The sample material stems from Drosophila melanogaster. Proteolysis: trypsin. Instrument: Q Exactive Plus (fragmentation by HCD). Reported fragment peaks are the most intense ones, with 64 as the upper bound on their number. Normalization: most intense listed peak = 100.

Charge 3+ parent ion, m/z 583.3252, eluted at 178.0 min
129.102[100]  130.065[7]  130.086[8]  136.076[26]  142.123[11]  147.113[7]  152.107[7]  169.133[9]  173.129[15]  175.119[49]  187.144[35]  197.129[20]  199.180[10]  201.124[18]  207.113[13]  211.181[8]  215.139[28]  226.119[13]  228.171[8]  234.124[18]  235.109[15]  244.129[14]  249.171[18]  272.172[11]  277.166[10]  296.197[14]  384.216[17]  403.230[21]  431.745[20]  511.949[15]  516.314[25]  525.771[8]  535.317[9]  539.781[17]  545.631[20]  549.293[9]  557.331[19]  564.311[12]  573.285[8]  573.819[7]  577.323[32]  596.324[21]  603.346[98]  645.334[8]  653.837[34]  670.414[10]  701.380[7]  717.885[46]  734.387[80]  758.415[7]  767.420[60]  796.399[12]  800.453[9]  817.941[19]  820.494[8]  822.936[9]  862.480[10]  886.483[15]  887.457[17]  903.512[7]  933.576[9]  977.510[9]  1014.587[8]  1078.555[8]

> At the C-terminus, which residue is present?
R, arginine.

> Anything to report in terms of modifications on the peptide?
Negative.

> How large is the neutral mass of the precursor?
1746.954 Da, calculated as (m/z − 1.00728) × 3.

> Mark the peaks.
{"173.13": "internal TV-CO", "175.12": "y1", "187.14": "a2", "197.13": "b2-H2O", "201.12": "internal TV", "215.14": "b2", "228.17": "internal VK", "244.13": "internal KD", "296.20": "b3-H2O", "403.23": "y3", "431.75": "y7++", "511.95": "y13+++", "516.31": "y4", "539.78": "y9++", "545.63": "y14+++", "557.33": "b5", "564.31": "b10-H2O++", "577.32": "p-H2O+++", "596.32": "y10++", "603.35": "y5", "653.84": "y11++", "670.41": "b6", "717.89": "y12++", "734.39": "y6", "758.42": "y13-H2O++", "767.42": "y13++", "817.94": "y14++", "862.48": "y7", "886.48": "b8", "977.51": "y8", "1014.59": "b9", "1078.56": "y9"}

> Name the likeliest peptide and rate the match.
LTVKDITDKMSLLDR
Confidence: almost certain